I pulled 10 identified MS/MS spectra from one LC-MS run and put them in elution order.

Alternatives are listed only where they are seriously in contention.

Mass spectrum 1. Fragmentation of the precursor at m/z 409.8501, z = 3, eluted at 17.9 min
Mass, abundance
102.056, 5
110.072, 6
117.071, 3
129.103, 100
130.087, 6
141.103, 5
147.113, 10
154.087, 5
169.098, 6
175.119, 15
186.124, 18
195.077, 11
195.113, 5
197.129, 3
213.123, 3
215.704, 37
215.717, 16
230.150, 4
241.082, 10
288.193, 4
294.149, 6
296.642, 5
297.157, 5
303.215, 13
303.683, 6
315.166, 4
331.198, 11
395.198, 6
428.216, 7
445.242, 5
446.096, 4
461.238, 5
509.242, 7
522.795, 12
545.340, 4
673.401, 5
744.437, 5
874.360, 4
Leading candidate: GKEEQM(+15.99)NTM(+15.99)K (near certain)
Source protein: Kinectin (KTN1, Q86UP2) | Order not shown by the fragments: G1-K2, E4-M6
What each peak is:
m/z 102.056: E immonium
m/z 129.103: y1-H2O
m/z 130.087: y1-NH3
m/z 147.113: y1
m/z 169.098: b2-NH3
m/z 186.124: b2
m/z 230.150: y2-CH4SO
m/z 294.149: y2
m/z 297.157: b3-H2O
m/z 315.166: b3
m/z 331.198: y3-CH4SO
m/z 395.198: y3
m/z 445.242: y4-CH4SO
m/z 509.242: y4

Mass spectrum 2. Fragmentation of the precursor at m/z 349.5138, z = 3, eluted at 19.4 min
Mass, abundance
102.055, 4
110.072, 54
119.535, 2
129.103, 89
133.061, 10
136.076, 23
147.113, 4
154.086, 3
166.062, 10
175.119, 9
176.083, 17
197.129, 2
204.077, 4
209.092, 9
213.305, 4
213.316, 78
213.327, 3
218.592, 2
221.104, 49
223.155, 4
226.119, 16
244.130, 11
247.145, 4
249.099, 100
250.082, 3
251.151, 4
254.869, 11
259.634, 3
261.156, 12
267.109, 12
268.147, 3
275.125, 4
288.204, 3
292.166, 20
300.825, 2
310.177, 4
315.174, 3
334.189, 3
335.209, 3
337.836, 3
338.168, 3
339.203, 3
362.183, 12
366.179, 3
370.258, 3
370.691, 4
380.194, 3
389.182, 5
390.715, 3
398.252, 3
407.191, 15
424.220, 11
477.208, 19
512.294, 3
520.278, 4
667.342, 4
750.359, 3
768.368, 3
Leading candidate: EHIDKYKN (near certain)
Source protein: Medium-chain specific acyl-CoA dehydrogenase, mitochondrial (ACADM, P11310) | Order not shown by the fragments: E1-H2, D4-K5
What each peak is:
m/z 102.055: a1
m/z 110.072: H immonium
m/z 133.061: y1
m/z 136.076: Y immonium
m/z 223.155: int. HI-CO
m/z 244.130: y2-NH3
m/z 249.099: b2-H2O
m/z 251.151: int. HI
m/z 261.156: y2
m/z 267.109: b2
m/z 268.147: y4-NH3++
m/z 292.166: int. KY
m/z 362.183: b3-H2O
m/z 366.179: int. HID
m/z 380.194: b3
m/z 390.715: y6++
m/z 407.191: y3-NH3
m/z 424.220: y3
m/z 477.208: b4-H2O
m/z 520.278: int. IDKY
m/z 667.342: y5
m/z 768.368: b6-H2O

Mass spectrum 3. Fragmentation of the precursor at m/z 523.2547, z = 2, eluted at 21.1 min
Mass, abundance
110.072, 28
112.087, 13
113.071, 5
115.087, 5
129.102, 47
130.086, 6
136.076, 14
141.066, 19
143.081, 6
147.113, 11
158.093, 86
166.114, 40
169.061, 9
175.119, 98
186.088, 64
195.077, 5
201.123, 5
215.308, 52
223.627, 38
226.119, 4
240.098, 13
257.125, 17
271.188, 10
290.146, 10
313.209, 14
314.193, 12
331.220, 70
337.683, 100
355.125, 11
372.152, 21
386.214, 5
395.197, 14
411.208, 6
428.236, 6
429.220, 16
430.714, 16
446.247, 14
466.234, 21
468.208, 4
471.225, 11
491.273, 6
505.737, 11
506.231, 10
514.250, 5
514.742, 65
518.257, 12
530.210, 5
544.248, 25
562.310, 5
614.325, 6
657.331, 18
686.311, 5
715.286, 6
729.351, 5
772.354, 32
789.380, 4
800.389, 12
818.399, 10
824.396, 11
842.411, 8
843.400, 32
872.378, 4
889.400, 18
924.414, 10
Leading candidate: NAADLDDRR (near certain)
Source protein: Calmin (CLMN, Q96JQ2) | Order not shown by the fragments: L5-D6
What each peak is:
m/z 112.087: R-NH3 immonium
m/z 115.087: int. AA-CO
m/z 143.081: int. AA
m/z 158.093: a2
m/z 169.061: b2-NH3
m/z 175.119: y1
m/z 186.088: b2
m/z 240.098: b3-NH3
m/z 257.125: b3
m/z 313.209: y2-H2O
m/z 314.193: y2-NH3
m/z 331.220: y2
m/z 337.683: y5++
m/z 355.125: b4-NH3
m/z 372.152: b4
m/z 395.197: y6++
m/z 428.236: y3-H2O
m/z 429.220: y3-NH3
m/z 430.714: y7++
m/z 446.247: y3
m/z 466.234: y8++
m/z 468.208: b5-NH3
m/z 514.250: prec-H2O++
m/z 514.742: prec-NH3++
m/z 544.248: y4-NH3
m/z 657.331: y5-NH3
m/z 715.286: b7
m/z 772.354: y6-NH3
m/z 789.380: y6
m/z 842.411: y7-H2O
m/z 843.400: y7-NH3

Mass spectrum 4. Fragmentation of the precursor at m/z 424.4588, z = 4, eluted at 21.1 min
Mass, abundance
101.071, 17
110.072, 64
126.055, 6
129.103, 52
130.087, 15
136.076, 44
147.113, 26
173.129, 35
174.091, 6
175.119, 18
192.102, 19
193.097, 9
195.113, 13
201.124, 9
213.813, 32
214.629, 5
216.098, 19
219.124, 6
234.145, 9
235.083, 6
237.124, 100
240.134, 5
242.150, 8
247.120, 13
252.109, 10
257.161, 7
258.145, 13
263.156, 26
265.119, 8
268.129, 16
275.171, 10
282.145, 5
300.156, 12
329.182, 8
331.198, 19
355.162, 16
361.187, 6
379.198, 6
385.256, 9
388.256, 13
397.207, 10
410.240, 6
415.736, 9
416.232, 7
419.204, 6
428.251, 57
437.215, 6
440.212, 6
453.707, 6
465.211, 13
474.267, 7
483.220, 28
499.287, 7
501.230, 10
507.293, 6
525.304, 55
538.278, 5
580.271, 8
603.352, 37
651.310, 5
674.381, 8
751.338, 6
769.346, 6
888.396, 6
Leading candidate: TYTVNHETSHPPPSK (very likely)
Source protein: Calmin (CLMN, Q96JQ2) | Order not shown by the fragments: T1-Y2, T3-H10
What each peak is:
m/z 110.072: H immonium
m/z 129.103: y1-H2O
m/z 130.087: y1-NH3
m/z 136.076: Y immonium
m/z 147.113: y1
m/z 173.129: int. TV-CO
m/z 195.113: int. PP
m/z 201.124: int. TV
m/z 214.629: y4++
m/z 234.145: y2
m/z 237.124: a2
m/z 252.109: int. NH
m/z 263.156: y5++
m/z 265.119: b2
m/z 282.145: int. PPS
m/z 331.198: y3
m/z 379.198: int. PPPS
m/z 410.240: y4-H2O
m/z 419.204: int. SHPP
m/z 428.251: y4
m/z 507.293: y5-H2O
m/z 525.304: y5

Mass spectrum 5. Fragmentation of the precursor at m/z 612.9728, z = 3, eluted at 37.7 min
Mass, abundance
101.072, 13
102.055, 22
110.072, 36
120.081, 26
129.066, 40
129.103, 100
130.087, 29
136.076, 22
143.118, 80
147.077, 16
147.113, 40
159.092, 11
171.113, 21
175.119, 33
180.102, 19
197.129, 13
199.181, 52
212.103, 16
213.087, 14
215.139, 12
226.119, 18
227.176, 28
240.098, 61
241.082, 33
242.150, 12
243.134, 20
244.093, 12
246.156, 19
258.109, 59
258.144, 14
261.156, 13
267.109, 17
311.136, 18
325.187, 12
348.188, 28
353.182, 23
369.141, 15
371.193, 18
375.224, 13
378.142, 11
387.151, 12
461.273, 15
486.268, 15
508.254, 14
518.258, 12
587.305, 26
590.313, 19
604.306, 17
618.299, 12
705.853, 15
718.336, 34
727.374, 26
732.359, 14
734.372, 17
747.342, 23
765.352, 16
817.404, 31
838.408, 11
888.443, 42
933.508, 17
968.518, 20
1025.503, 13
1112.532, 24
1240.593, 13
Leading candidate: ILM(+15.99)ADADGATKFPDVEK (very likely)
Source protein: Dolichyl-phosphate beta-glucosyltransferase (ALG5, Q9Y673) | Order not shown by the fragments: A4-K11, P13-D14, V15-E16
What each peak is:
m/z 102.055: E immonium
m/z 120.081: F immonium
m/z 129.103: y1-H2O
m/z 130.087: y1-NH3
m/z 147.113: y1
m/z 199.181: a2
m/z 227.176: b2
m/z 258.144: y2-H2O
m/z 375.224: y3
m/z 587.305: y5
m/z 732.359: y14++
m/z 734.372: y6

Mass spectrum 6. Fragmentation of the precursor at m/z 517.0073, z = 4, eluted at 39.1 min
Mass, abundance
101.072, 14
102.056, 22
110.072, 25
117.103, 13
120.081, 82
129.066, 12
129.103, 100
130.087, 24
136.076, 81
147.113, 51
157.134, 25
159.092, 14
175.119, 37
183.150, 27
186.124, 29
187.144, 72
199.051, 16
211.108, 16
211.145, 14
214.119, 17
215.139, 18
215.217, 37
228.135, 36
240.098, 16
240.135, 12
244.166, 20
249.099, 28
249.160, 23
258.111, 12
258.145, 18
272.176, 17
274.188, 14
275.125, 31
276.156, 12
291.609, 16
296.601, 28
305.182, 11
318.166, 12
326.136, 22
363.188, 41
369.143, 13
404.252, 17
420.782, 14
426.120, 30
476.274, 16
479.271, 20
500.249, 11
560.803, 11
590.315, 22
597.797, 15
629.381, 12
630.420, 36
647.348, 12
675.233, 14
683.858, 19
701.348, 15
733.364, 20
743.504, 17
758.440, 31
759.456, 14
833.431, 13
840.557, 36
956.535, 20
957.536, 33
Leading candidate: VQEQELKSEFEQNLSEK (very likely)
Source protein: MICOS complex subunit MIC60 (IMMT, Q16891) | Order not shown by the fragments: V1-Q2, E3-Q12
What each peak is:
m/z 101.072: Q immonium
m/z 102.056: E immonium
m/z 120.081: F immonium
m/z 129.103: y1-H2O
m/z 130.087: y1-NH3
m/z 147.113: y1
m/z 211.108: b2-NH3
m/z 228.135: b2
m/z 258.145: y2-H2O
m/z 276.156: y2
m/z 363.188: y3
m/z 476.274: y4
m/z 590.315: y5
m/z 701.348: y6-NH3

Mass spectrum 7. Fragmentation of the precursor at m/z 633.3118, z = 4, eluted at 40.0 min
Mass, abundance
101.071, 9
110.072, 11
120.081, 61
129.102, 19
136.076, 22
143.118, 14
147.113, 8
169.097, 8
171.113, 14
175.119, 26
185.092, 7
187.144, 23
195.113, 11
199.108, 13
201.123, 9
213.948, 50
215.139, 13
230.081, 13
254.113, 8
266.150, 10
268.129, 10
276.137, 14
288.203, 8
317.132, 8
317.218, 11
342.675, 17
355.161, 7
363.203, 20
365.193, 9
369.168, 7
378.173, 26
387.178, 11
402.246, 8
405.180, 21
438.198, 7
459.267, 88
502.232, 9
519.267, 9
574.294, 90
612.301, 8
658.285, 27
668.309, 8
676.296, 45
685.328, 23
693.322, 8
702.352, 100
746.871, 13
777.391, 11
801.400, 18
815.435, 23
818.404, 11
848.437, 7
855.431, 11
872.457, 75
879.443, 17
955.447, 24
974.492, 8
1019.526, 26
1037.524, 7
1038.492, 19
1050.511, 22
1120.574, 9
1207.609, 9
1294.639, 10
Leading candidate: M(+15.99)KEPSSPPPAPTSSTFGLQDGNLR (near certain)
Source protein: MICOS complex subunit MIC25 (CHCHD6, Q9BRQ6) | Order not shown by the fragments: M1-K2, P8-A10, P11-T12
What each peak is:
m/z 101.071: Q immonium
m/z 120.081: F immonium
m/z 143.118: int. GL-CO
m/z 169.097: int. PA
m/z 171.113: int. GL
m/z 175.119: y1
m/z 185.092: int. PS
m/z 195.113: int. PP
m/z 199.108: int. PT
m/z 266.150: int. PPA
m/z 276.137: b2
m/z 288.203: y2
m/z 342.675: y6-H2O++
m/z 363.203: int. PPPA
m/z 378.173: b7-H2O++
m/z 387.178: b7++
m/z 402.246: y3
m/z 405.180: b3
m/z 459.267: y4
m/z 502.232: b4
m/z 574.294: y5
m/z 612.301: b6-CH4SO
m/z 658.285: b6-H2O
m/z 676.296: b6
m/z 685.328: y6-NH3
m/z 702.352: y6
m/z 746.871: y14++
m/z 815.435: y7
m/z 855.431: y8-NH3
m/z 872.457: y8
m/z 879.443: y17++
m/z 974.492: b10-CH4SO
m/z 1019.526: y9
m/z 1038.492: b10
m/z 1120.574: y10
m/z 1207.609: y11
m/z 1294.639: y12

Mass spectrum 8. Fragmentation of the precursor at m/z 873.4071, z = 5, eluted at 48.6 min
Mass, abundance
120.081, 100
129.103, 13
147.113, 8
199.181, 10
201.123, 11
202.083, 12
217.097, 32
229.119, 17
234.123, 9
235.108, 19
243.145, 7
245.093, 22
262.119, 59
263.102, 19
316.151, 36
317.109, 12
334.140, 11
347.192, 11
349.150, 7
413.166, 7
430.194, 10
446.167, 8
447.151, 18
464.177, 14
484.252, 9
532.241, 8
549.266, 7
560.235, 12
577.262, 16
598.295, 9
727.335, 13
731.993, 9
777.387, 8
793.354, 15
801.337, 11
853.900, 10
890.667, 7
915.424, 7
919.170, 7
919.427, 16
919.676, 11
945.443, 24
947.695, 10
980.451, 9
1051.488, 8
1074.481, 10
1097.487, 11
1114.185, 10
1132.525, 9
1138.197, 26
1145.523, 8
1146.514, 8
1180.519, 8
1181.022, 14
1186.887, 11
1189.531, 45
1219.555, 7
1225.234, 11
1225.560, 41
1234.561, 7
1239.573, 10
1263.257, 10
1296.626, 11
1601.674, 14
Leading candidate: FNSDLIDFASTSQAFNKVPSPHETKPDEDAEAFENHAEK (near certain)
Source protein: Calmin (CLMN, Q96JQ2) | Order not shown by the fragments: F1-N2, F8-A9, S10-T11, S12-V18, P19-S20, P21-K25, P26-D29, A32-F33, A37-E38
What each peak is:
m/z 120.081: F immonium
m/z 129.103: y1-H2O
m/z 147.113: y1
m/z 201.123: int. DL-CO
m/z 202.083: int. NS
m/z 229.119: int. DL
m/z 234.123: a2
m/z 235.108: int. DF-CO
m/z 243.145: int. NK
m/z 245.093: b2-NH3
m/z 262.119: b2
m/z 263.102: int. DF
m/z 316.151: int. SDL
m/z 317.109: int. NSD
m/z 334.140: int. DFA
m/z 347.192: y3
m/z 349.150: b3
m/z 430.194: int. NSDL
m/z 446.167: b4-H2O
m/z 447.151: b4-NH3
m/z 464.177: b4
m/z 484.252: y4
m/z 549.266: a5
m/z 560.235: b5-NH3
m/z 577.262: b5
m/z 598.295: y5
m/z 727.335: y6
m/z 731.993: y19+++
m/z 793.354: y21+++
m/z 801.337: y14++
m/z 945.443: y8
m/z 1051.488: y28+++
m/z 1074.481: y9
m/z 1097.487: y19++
m/z 1114.185: y30+++
m/z 1145.523: y10
m/z 1180.519: y21-H2O++
m/z 1181.022: y21-NH3++
m/z 1186.887: y32+++
m/z 1189.531: y21++
m/z 1225.234: y33+++
m/z 1225.560: y33+++ isotope
m/z 1601.674: y14

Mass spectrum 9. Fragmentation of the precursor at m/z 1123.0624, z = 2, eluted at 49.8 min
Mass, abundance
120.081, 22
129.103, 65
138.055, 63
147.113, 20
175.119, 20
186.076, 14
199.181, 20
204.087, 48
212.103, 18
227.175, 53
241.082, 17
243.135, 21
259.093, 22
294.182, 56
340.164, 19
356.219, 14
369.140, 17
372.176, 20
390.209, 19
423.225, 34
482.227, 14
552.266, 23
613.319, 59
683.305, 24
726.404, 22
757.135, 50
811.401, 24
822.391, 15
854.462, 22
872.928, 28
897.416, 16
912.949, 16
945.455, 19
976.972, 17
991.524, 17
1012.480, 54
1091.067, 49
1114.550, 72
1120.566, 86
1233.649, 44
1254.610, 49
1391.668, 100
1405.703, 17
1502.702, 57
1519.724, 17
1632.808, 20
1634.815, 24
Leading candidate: LLEEQLQHEISNKMEEFK (near certain)
Source protein: Kinectin (KTN1, Q86UP2) | Order not shown by the fragments: E4-Q5, S11-N12
What each peak is:
m/z 120.081: F immonium
m/z 129.103: y1-H2O
m/z 147.113: y1
m/z 199.181: a2
m/z 227.175: b2
m/z 241.082: int. EE-H2O
m/z 243.135: int. LE
m/z 259.093: int. EE
m/z 294.182: y2
m/z 356.219: b3
m/z 372.176: int. LEE
m/z 423.225: y3
m/z 552.266: y4
m/z 613.319: b5
m/z 683.305: y5
m/z 726.404: b6
m/z 811.401: y6
m/z 854.462: b7
m/z 945.455: y15++
m/z 991.524: b8
m/z 1012.480: y8
m/z 1114.550: prec-NH3++
m/z 1120.566: b9
m/z 1233.649: b10
m/z 1254.610: y10
m/z 1391.668: y11
m/z 1502.702: y12-NH3
m/z 1519.724: y12
m/z 1632.808: y13

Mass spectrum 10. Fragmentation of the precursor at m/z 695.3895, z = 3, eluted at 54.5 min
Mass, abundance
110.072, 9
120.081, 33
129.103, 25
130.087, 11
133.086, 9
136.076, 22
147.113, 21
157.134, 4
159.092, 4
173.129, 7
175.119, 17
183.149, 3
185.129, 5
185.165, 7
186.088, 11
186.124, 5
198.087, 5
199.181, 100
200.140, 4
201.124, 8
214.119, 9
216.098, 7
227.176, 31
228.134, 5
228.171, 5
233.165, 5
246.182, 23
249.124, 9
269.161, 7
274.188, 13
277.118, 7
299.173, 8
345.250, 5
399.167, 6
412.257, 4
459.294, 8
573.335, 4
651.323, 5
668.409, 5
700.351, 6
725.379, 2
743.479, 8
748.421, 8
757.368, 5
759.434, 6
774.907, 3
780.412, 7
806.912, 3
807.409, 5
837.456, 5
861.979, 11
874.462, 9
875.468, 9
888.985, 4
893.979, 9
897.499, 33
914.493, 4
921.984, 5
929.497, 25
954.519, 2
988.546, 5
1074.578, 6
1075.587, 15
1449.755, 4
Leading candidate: LIANLNM(+15.99)LLRDENVNVVK (very likely)
Source protein: Symplekin (SYMPK, Q92797) | Order not shown by the fragments: N6-V14
What each peak is:
m/z 129.103: y1-H2O
m/z 130.087: y1-NH3
m/z 147.113: y1
m/z 173.129: y3++
m/z 199.181: a2
m/z 227.176: b2
m/z 228.171: y2-H2O
m/z 246.182: y2
m/z 299.173: int. IAN
m/z 345.250: y3
m/z 412.257: b4
m/z 459.294: y4
m/z 748.421: y13-CH4SO++
m/z 780.412: y13++
m/z 861.979: y15-CH4SO++
m/z 893.979: y15++
m/z 897.499: y16-CH4SO++
m/z 929.497: y16++

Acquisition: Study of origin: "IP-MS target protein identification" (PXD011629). The sample: material: SDS-PAGE gel band of immunoprecipitate; treatment: immunoprecipitation with monoclonal antibody; extract: antibody pull-down, in-gel digest. Protein cleavage by trypsin. Note that fragmentation was by HCD.